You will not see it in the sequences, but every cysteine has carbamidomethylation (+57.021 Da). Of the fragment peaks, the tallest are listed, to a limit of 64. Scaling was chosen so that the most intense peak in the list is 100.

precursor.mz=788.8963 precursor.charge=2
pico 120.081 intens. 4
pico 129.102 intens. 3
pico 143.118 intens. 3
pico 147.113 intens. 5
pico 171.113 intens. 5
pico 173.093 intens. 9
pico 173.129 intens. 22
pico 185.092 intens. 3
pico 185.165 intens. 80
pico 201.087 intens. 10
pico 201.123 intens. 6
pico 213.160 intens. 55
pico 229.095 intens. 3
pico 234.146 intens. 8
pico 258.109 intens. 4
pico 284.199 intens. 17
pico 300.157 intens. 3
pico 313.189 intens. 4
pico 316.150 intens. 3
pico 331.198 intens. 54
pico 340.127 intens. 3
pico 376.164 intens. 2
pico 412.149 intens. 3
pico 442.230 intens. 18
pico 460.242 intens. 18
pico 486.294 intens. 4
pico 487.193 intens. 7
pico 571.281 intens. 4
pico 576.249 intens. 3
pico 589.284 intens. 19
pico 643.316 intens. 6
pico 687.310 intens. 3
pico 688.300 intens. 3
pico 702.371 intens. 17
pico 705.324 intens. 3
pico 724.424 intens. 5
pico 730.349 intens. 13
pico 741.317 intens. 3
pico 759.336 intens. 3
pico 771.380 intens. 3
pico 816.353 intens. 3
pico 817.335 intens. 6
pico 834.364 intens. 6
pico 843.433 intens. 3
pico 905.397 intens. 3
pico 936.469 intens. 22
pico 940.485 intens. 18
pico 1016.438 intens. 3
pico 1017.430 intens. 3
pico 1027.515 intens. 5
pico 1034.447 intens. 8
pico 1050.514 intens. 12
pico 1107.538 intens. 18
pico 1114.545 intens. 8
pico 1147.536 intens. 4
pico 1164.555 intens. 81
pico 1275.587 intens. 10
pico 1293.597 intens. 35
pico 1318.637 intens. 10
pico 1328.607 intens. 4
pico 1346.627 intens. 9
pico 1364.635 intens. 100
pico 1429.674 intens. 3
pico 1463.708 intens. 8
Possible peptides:
- IVAEGGNFSLEEPSK	99%
Mods: none
Monoisotopic mass: 1575.7781 Da
Matched intensity: 82%
Protein's organism: Trichoplusia ni
Neutral mass: 1575.778 Da
Order taken from the database: F8-S9
What each peak is: 120.081 [F immonium], 129.102 [y1-18], 143.118 [int. VA-28], 147.113 [y1], 171.113 [int. VA], 173.093 [int. AE-28], 173.129 [int. SL-28], 185.092 [int. PS], 185.165 [a2], 201.087 [int. AE], 201.123 [int. SL], 213.160 [b2], 229.095 [int. GGN], 234.146 [y2], 258.109 [int. AEG], 284.199 [b3], 300.157 [int. VAE], 313.189 [y3-18], 331.198 [y3], 376.164 [int. GGNF], 442.230 [y4-18], 460.242 [y4], 571.281 [y5-18], 589.284 [y5], 702.371 [y6], 936.469 [y8], 1050.514 [y9], 1107.538 [y10], 1147.536 [y11-17], 1164.555 [y11], 1275.587 [y12-18], 1293.597 [y12], 1346.627 [y13-18], 1364.635 [y13], 1463.708 [y14]

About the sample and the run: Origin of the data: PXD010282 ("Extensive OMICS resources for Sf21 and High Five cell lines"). The study covers Spodoptera frugiperda and Trichoplusia ni. Sample details: strain: High Five; material: cells; extract: tryptic peptides, high pH reversed-phase prefractionated; method: MaxQuant Andromeda peak list, HCD FTMS. Proteolytic enzyme: trypsin. Multiply charged fragments may be listed at their singly charged m/z, since the data were charge-deconvoluted.